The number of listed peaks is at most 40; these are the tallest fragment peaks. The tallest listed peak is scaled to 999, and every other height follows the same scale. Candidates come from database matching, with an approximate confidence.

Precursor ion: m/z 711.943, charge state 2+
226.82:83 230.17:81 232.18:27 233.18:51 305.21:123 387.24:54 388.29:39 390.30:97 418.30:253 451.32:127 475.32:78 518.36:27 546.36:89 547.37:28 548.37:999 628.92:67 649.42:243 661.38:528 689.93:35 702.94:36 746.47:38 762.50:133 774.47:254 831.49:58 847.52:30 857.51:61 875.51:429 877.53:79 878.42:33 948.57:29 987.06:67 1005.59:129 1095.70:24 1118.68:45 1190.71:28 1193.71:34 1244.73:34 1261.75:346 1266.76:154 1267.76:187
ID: (tmtpro)-LGADITPK(tmtpro) (prob. 99%)
PTMs: a TMTpro tag on the N-terminus and a TMTpro tag on K8; Elemental formula: C52[13C]14H113N11[15N]4O18; Calculated monoisotopic mass: 1421.8739 Da; Bonds covered: 7 of 7; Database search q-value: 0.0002; Observed mass: 1421.871 Da; Order taken from the database: none
Explained peaks:
ion	m/z
cleaved tag	305.21
a1	390.30
b1	418.30
y1	451.32
b2	475.32
a3	518.36
b3	546.36
y2	548.37
y3	649.42
b4	661.38
precursor-H2O(2+)	702.94
a5	746.47
y4	762.50
b5	774.47
a6	847.52
b6-H2O	857.51
b6	875.51
y5	877.53
y6	948.57
y7	1005.59

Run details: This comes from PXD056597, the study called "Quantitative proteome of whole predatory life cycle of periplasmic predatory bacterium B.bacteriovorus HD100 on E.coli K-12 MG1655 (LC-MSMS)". The biological material was derived from Bdellovibrio bacteriovorus HD100. Experimental condition: strain: HD100 and K-12 MG1655; material: cell pellet; genotype: wild type; medium: Ca/HEPES buffer. enzyme=trypsin. Data acquired on Orbitrap Fusion Lumos.